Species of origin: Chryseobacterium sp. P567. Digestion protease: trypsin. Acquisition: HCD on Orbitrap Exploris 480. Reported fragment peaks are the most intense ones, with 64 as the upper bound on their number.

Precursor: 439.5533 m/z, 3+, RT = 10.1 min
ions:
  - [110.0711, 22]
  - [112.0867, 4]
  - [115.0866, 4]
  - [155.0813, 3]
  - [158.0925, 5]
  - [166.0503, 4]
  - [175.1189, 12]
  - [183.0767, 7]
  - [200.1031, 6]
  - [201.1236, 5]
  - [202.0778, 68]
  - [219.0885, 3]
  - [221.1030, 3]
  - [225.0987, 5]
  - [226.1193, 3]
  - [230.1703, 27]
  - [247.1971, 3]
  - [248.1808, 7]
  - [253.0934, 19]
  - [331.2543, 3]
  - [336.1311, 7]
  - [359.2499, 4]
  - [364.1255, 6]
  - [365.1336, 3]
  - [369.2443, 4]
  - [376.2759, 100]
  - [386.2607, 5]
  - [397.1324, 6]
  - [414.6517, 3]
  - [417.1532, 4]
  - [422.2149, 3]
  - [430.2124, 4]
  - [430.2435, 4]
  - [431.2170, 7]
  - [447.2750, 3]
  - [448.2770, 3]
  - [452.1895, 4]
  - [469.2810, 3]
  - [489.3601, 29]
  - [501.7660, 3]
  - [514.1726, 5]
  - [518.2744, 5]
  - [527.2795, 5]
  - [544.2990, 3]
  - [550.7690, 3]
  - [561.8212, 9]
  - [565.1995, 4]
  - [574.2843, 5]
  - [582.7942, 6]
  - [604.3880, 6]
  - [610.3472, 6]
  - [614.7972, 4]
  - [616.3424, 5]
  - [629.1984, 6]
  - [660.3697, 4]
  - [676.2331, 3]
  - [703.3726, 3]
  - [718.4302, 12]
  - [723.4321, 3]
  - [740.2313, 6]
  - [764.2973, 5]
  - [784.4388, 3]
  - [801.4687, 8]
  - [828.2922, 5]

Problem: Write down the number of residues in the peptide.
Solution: Number of residues: 9.

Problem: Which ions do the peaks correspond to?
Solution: y1 +K(tmt) at 376.2759, y2 +L at 489.3601, y3 +D at 604.3880, y4 +N at 718.4302, y6²⁺ +HM(ox) at 501.7660, b2 +AQ at 200.1031, b4 +DH at 452.1895, b7 +M(ox)ND at 828.2922, b7²⁺ at 414.6517, y1-NH3 at 359.2499, y5-CH4SO at 801.4687, y7-NH3²⁺ at 550.7690, y8-NH3²⁺ at 614.7972, b2-NH3 at 183.0767, b7-CH4SO at 764.2973, internal-DHM(ox)N at 514.1726, imm(H) at 110.0711, cleaved tag at 230.1703

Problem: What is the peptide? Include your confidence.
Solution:
1. AQDHM(ox)NDLK(tmt) (prob. 0.99)